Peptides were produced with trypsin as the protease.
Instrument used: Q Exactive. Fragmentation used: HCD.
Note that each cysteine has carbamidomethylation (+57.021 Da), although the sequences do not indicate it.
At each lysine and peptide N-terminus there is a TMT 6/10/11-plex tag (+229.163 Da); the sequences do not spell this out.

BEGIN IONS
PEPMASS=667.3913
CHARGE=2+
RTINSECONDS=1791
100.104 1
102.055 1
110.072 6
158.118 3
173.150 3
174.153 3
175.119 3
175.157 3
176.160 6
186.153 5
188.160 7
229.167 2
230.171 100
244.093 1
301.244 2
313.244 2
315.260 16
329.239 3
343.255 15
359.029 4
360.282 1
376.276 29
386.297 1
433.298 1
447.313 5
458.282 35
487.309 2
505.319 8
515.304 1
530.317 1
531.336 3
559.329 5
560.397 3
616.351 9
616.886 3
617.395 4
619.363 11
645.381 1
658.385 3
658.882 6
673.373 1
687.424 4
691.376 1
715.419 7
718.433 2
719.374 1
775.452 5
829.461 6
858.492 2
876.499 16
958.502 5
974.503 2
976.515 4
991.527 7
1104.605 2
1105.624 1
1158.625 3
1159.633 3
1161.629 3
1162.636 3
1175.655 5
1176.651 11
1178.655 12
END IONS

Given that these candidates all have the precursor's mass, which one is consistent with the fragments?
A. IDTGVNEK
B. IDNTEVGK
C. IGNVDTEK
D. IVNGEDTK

Chosen: A (IDTGVNEK). The number of matched b and y ions is 14 for A, 8 for B, 6 for C and 4 for D.

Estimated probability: 99%
Interpreted peaks: tag ion (230.171), b2 (458.282), y1 (376.276), y6 (876.499), a1 (315.260), b1 (343.255), y3 (619.363), b4 (616.351), y2 (505.319), b5 (715.419), y7 (991.527), b6 (829.461), precursor-NH3(2+) (658.882), y5 (775.452), b7 (958.502), b3 (559.329), a5 (687.424), precursor-H2O(2+) (658.385), a3 (531.336), y4 (718.433), y2-H2O (487.309), y7-NH3 (974.503), y6-H2O (858.492), int NE (244.093), imm. E (102.055)